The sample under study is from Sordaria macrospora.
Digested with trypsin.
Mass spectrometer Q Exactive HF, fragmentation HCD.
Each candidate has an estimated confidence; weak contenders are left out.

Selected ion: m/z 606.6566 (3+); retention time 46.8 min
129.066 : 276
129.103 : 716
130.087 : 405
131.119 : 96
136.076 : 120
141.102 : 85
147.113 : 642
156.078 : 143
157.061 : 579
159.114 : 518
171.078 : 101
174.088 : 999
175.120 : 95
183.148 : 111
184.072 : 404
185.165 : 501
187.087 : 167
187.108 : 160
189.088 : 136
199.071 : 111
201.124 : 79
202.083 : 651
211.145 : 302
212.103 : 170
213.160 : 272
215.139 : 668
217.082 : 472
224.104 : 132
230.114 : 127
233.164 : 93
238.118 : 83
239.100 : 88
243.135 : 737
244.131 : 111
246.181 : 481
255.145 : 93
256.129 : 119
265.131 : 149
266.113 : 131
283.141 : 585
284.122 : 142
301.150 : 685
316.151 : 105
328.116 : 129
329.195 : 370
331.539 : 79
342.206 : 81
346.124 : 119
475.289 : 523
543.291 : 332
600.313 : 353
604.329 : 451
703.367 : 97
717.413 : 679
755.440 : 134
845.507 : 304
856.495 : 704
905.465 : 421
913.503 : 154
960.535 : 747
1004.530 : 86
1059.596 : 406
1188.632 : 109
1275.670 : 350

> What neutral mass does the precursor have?
1816.948 Da, found by subtracting 1.00728 from the m/z and multiplying the difference by 3.

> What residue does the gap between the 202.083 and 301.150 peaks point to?
A residue mass of 99.068, that of valine (V), matches the observed gap of 99.067.

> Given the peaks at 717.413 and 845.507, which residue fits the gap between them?
gap=128.094; residue=lysine (K); residue mass=128.095

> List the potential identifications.
NSVLESEVDKLETQVK [99%]

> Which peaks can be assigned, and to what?
- y1-H2O, 129.103
- y1-NH3, 130.087
- y1, 147.113
- internal-SV-CO, 159.114
- a2, 174.088
- b2-H2O, 184.072
- internal-VL-CO, 185.165
- internal-SV, 187.108
- internal-ES-CO, 189.088
- internal-ES-H2O, 199.071
- b2, 202.083
- internal-TQ-H2O, 212.103
- internal-VL, 213.160
- internal-LE-CO, 215.139
- internal-ES, 217.082
- internal-TQ, 230.114
- internal-LE, 243.135
- internal-DK, 244.131
- y2, 246.181
- b3-H2O, 283.141
- b3-NH3, 284.122
- b3, 301.150
- internal-SEV, 316.151
- internal-ESE-H2O, 328.116
- internal-ESE, 346.124
- y4, 475.289
- y5, 604.329
- y6, 717.413
- y7, 845.507
- y8, 960.535
- y9, 1059.596
- y10, 1188.632
- y11, 1275.670

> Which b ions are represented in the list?
b2 and b3.

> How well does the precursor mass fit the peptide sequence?
The error is +3.4 ppm relative to the theoretical m/z of 606.6546.

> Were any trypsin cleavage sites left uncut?
1, after K10.